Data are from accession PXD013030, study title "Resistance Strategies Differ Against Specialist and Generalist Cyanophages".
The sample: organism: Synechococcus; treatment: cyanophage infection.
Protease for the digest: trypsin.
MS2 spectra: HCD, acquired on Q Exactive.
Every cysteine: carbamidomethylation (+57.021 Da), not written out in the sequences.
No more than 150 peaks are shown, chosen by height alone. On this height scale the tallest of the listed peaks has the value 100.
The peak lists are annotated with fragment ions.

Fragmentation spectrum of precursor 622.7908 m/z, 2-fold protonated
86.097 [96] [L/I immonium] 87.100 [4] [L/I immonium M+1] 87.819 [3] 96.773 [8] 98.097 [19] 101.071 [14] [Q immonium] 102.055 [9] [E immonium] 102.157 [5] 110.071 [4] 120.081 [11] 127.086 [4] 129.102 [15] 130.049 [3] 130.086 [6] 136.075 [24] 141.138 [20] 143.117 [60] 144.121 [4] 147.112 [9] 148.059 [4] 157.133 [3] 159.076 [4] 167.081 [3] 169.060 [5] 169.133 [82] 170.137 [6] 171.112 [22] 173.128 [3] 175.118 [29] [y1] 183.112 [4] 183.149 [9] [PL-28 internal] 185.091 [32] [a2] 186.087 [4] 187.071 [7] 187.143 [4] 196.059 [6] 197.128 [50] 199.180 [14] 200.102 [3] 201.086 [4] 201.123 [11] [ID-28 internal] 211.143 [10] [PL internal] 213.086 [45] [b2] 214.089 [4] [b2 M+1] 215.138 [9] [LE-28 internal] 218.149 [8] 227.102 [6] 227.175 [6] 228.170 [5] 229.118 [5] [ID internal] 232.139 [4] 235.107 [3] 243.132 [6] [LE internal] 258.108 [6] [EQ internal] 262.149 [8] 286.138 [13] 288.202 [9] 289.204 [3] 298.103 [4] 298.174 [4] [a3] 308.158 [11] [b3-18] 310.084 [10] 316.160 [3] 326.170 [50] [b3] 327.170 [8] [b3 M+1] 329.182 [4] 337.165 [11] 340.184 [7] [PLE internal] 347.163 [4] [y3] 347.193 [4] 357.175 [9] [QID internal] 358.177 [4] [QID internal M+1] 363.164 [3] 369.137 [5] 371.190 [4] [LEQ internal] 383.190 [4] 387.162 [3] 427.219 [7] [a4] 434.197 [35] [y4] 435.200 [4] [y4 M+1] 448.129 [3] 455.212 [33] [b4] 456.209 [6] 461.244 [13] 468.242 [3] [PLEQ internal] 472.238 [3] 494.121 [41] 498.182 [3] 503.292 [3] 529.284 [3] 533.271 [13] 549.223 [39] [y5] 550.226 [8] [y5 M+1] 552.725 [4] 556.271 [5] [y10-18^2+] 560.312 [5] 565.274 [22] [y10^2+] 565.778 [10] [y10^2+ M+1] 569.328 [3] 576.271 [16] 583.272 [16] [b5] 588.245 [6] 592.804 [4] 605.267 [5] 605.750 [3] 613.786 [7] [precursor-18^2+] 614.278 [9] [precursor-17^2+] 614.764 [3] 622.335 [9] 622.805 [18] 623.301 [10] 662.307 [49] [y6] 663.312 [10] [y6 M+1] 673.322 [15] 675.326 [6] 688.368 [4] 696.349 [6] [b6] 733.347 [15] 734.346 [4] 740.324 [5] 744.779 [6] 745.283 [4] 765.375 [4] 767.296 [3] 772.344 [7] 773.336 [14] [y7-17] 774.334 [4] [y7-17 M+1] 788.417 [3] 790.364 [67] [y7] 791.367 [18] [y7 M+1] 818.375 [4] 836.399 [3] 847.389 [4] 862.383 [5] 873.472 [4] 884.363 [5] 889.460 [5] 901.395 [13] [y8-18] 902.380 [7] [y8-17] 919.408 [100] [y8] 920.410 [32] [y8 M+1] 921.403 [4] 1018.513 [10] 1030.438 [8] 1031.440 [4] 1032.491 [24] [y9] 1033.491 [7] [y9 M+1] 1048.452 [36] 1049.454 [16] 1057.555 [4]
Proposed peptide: DPLEQIDSGDR [0.99]
Elemental formula: C50H81N15O22
Calculated monoisotopic mass: 1243.5681 Da
Matched intensity: 51%
Bond coverage: 9 of 10
Neutral mass: 1243.567 Da
Order taken from the database: G9-D10